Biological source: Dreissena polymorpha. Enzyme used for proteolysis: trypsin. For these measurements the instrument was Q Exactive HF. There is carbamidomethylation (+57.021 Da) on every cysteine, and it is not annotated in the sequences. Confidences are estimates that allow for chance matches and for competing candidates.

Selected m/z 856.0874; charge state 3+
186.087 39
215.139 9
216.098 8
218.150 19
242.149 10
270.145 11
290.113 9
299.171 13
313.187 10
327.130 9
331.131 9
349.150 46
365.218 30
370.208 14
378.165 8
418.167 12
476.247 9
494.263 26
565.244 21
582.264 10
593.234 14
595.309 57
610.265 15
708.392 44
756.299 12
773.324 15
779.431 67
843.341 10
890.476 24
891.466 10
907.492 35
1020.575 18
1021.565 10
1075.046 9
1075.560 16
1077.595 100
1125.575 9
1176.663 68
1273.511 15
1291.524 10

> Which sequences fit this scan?
NAYGGFYSSQDTVVGLQALTEFAK, secure

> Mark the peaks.
186.087 b2 | 215.139 internal-LT | 216.098 internal-SQ | 218.150 y2 | 242.149 internal-LQ | 299.171 internal-GLQ | 313.187 internal-LQA | 349.150 b3 | 365.218 y3 | 370.208 internal-GLQA | 378.165 internal-TEF | 476.247 y4-H2O | 494.263 y4 | 582.264 a6 | 593.234 b6-NH3 | 595.309 y5 | 610.265 b6 | 708.392 y6 | 756.299 b7-NH3 | 773.324 b7 | 779.431 y7 | 843.341 b8-NH3 | 907.492 y8 | 1020.575 y9 | 1077.595 y10 | 1176.663 y11 | 1273.511 b12-H2O | 1291.524 b12